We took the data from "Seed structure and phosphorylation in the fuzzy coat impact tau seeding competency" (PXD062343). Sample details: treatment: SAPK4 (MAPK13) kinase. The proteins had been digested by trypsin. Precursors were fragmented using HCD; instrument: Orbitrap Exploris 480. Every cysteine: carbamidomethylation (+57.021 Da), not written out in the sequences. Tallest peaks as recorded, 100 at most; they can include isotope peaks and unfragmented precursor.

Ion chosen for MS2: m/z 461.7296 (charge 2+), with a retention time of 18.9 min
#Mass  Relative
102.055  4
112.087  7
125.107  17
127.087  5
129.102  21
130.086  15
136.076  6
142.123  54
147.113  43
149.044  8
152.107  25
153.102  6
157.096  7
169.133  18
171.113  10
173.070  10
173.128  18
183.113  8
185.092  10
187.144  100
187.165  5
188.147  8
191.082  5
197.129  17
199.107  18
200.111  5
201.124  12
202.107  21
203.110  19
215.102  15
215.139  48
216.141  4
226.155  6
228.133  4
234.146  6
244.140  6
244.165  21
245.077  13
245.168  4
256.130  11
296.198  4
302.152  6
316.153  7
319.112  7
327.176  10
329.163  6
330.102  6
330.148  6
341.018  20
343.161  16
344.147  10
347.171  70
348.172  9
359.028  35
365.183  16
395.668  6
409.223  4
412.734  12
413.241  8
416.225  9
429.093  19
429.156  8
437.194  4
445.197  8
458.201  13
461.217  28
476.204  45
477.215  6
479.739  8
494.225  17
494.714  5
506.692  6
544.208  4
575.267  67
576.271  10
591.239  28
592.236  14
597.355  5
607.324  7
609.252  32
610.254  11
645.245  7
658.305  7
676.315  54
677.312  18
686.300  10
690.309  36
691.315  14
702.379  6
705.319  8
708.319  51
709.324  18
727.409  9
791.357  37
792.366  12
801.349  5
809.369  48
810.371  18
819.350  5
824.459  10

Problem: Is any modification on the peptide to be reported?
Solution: Yes, the peptide has dioxidation on W6.

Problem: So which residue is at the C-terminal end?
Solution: K, lysine.

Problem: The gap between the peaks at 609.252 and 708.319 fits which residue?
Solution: gap=99.067; residue=valine (V); residue mass=99.068

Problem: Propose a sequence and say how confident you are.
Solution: LTVDEW(+31.99)K, probability 90%

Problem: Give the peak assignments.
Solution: y1 = 147.113 | y2 = 365.183 | y3 = 494.225 | y4 = 609.252 | y5 = 708.319 | y6 = 809.369 | b2 = 215.139 | y1-H2O = 129.102 | y1-NH3 = 130.086 | y2-H2O = 347.171 | y4-H2O = 591.239 | y5-H2O = 690.309 | y6-H2O = 791.357 | b2-H2O = 197.129 | b3-H2O = 296.198 | a2 = 187.144 | internal TVD = 316.153 | internal VDE = 344.147 | immonium E = 102.055 | a2 iso1 = 188.147 | b2 iso1 = 216.141 | y2-H2O iso1 = 348.172 | y4-H2O iso1 = 592.236 | y4 iso1 = 610.254 | y5-H2O iso1 = 691.315 | y5 iso1 = 709.324 | y6-H2O iso1 = 792.366 | y6 iso1 = 810.371